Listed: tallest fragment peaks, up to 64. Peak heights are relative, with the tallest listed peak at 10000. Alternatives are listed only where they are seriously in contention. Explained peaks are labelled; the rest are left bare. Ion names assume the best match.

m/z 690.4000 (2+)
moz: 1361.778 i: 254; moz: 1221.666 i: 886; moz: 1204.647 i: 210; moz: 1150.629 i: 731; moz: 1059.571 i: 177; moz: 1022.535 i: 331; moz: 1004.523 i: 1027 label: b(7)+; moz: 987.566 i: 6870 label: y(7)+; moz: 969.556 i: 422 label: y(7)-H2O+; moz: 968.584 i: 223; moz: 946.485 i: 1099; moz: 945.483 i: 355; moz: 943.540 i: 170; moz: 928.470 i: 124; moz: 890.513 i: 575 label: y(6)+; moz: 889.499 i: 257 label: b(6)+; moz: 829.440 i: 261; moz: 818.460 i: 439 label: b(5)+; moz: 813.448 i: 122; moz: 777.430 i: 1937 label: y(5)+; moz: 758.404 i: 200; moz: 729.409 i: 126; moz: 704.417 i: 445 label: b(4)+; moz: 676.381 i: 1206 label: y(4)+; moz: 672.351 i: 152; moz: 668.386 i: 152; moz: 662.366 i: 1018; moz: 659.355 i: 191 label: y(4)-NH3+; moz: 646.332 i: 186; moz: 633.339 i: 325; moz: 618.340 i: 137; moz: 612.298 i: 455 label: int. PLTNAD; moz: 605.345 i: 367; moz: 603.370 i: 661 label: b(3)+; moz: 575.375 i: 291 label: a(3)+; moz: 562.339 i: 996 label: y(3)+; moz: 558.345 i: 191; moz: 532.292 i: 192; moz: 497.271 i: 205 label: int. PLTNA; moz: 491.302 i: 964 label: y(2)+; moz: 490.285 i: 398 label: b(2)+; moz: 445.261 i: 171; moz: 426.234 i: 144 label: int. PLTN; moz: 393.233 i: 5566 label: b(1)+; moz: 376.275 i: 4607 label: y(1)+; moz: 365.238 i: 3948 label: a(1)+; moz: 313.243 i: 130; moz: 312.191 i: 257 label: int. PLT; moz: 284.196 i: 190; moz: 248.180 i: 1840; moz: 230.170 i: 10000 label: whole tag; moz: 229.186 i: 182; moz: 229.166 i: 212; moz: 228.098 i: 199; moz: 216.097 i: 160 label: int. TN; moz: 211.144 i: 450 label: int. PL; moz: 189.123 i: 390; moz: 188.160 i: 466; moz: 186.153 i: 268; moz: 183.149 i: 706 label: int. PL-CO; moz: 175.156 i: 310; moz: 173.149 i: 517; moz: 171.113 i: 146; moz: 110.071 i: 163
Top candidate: (+229.16)-YPLTNADK(+229.16)
Chance of being right: 99%
Runners-up: none in contention
Modifications: a TMT 6/10/11-plex tag on the N-terminus and a TMT 6/10/11-plex tag on K8 | Molecular formula: C57[13C]8H104N12[15N]2O18 | Calculated monoisotopic mass: 1378.7862 Da | Error: -0.6 ppm | Cleavages seen: 7 of 7 | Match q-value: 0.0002 | Observed mass: 1378.785 Da | Residues the ladder does not order: none

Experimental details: Sample organism: Staphylococcus aureus. Sample details: tmt mix: ticagrelor doses and temperatures (2D thermal proteome profiling). Enzymatic digestion was performed using trypsin. Note that the instrument was Q Exactive.